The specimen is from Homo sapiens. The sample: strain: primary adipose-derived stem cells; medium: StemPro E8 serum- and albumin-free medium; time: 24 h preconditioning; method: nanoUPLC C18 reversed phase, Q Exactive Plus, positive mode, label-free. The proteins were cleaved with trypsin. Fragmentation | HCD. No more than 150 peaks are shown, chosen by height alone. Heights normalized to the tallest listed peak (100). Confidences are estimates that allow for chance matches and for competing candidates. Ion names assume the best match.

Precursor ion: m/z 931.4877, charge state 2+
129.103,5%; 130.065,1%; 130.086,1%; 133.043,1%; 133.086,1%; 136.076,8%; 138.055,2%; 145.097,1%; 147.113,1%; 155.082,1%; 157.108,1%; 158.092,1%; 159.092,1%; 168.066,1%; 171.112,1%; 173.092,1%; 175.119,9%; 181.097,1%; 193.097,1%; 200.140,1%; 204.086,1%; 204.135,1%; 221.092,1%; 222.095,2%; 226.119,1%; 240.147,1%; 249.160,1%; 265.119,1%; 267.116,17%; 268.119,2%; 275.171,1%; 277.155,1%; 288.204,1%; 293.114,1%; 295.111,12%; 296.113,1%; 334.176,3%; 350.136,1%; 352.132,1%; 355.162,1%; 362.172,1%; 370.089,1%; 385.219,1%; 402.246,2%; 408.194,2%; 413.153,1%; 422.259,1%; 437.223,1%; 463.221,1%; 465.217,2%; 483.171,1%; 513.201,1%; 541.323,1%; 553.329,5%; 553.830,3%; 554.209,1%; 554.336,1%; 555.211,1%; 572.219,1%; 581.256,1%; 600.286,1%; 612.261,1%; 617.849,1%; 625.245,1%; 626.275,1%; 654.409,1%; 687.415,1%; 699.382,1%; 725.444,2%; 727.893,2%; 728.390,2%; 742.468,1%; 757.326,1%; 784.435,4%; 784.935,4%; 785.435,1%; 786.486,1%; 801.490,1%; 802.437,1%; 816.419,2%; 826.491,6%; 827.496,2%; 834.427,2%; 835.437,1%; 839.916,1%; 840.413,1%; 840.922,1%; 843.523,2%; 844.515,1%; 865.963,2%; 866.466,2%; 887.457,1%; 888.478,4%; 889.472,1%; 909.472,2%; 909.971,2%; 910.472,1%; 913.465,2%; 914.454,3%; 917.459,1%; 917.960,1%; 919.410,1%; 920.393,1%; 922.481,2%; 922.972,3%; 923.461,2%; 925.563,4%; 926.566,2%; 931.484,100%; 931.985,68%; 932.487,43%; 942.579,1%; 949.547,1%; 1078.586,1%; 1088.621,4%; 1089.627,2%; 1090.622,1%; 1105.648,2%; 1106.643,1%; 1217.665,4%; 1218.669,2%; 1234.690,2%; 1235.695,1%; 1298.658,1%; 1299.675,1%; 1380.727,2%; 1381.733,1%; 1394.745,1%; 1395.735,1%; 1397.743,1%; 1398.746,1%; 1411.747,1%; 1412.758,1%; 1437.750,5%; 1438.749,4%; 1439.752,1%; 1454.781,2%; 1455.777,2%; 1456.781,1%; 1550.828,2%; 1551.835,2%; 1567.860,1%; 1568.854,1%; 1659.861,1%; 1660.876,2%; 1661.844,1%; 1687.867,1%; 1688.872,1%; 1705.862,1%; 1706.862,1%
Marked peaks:
mz,ion
136.076,Imm-Y
145.097,int(TA-28)
155.082,int(TA-18)
157.108,y1-18
158.092,y1-17
171.112,int(LG)
173.092,int(TA)
175.119,y1
193.097,int(GY-28)
221.092,int(GY)
249.160,int(YL-28)
265.119,int(YE-28)
267.116,a2
268.119,a2 iso1
277.155,int(YL)
288.204,y2
293.114,int(YE)
295.111,b2
296.113,b2 iso1
334.176,int(YLG)
350.136,int(GYE)
385.219,y3-17
402.246,y3
408.194,b3
422.259,y7^2+
437.223,a4
463.221,int(LGYE)
465.217,b4
513.201,int(GYEY)
541.323,y4-17
553.329,y9^2+
553.830,y9^2+ iso1
554.336,y9^2+ iso2
617.849,y10^2+
654.409,y5-17
699.382,y11^2+
725.444,y6-17
727.893,y12^2+
728.390,y12^2+ iso1
742.468,y6
757.326,b6
784.435,y13^2+
784.935,y13^2+ iso1
785.435,y13^2+ iso2
826.491,y7-17
827.496,y7-17 iso1
843.523,y7
865.963,y14^2+
866.466,y14^2+ iso1
920.393,b7
922.481,parent-18^2+
922.972,parent-17^2+
925.563,y8-17
926.566,y8-17 iso1
931.484,parent^2+
931.985,parent^2+ iso1
932.487,parent^2+ iso2
942.579,y8
1088.621,y9-17
1089.627,y9-17 iso1
1090.622,y9-17 iso2
1105.648,y9
1106.643,y9 iso1
1217.665,y10-17
1218.669,y10-17 iso1
1234.690,y10
1235.695,y10 iso1
1380.727,y11-17
1381.733,y11-17 iso1
1397.743,y11
1398.746,y11 iso1
1437.750,y12-17
1438.749,y12-17 iso1
1439.752,y12-17 iso2
1454.781,y12
1455.777,y12 iso1
1456.781,y12 iso2
1550.828,y13-17
1551.835,y13-17 iso1
1567.860,y13
1568.854,y13 iso1
1659.861,a14
1660.876,a14 iso1
1687.867,b14
1688.872,b14 iso1
Top candidate: MYLGYEYVTAIRNLR 99%
Theoretical neutral mass: 1860.9556 Da | Explained intensity: 84% | Backbone bonds with an ion: 12 of 14 | Protein: Serotransferrin (TF, P02787) | Taxon: Homo sapiens | Order taken from the database: A10-R12